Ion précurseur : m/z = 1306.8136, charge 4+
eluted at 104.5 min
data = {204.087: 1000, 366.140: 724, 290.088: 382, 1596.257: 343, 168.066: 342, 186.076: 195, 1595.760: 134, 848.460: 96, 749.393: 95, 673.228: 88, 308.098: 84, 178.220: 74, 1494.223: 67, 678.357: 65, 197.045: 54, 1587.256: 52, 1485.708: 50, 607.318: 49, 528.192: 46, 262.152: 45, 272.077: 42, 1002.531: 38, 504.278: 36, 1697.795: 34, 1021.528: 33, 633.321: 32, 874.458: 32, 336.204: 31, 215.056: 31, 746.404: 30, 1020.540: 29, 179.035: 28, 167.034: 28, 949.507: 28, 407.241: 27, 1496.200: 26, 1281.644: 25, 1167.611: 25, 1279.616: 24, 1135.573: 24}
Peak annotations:
* 262.152 = y2 +SR
* 504.278 = y4 +EI
* 633.321 = y5 +E
* 746.404 = y6 +L
* 874.458 = y7 +Q
* 1021.528 = y8 +F
* 1135.573 = y9 +N
* 1279.616 = y11 +GS
* 336.204 = b3 +VVH
* 407.241 = b4 +A
* 607.318 = b6 +AE
* 678.357 = b7 +A
* 749.393 = b8 +A
* 848.460 = b9 +V
* 949.507 = b10 +T
* 1020.540 = b11 +A
* 1167.611 = b12 +F
* 1281.644 = b13 +N
* 1002.531 = b11-H2O
* 168.066 = HexNAc-2H2O oxonium
* 186.076 = HexNAc-H2O oxonium
* 204.087 = HexNAc oxonium
* 290.088 = NeuGc-H2O oxonium
* 308.098 = NeuGc oxonium
* 366.140 = HexHexNAc oxonium
* 528.192 = Hex2HexNAc oxonium
* 1494.223 = Y0^2+
* 1595.760 = Y1^2+
* 1596.257 = Y1^2+ iso1
Candidate: VVHAAEAAVTAFNAQNN[Glycan:HexNAc4Hex5NeuGc2]GSNFQLEEISR
Probability: 90%
PTMs: an N-glycan of composition HexNAc4Hex5NeuGc2 on N17
Calculated monoisotopic mass: 5223.2156 Da
Intensity explained: 89%
Bond coverage: 18 of 27

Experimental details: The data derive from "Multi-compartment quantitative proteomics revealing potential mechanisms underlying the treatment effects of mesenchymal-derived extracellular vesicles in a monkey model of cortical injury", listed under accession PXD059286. Taxon: Macaca mulatta. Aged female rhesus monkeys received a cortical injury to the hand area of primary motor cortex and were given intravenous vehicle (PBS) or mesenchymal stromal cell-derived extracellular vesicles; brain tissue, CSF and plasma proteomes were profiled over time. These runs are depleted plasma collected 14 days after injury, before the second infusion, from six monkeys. Proteins were cut into peptides with trypsin. The instrument was Orbitrap Fusion Lumos, and the fragmentation method was HCD.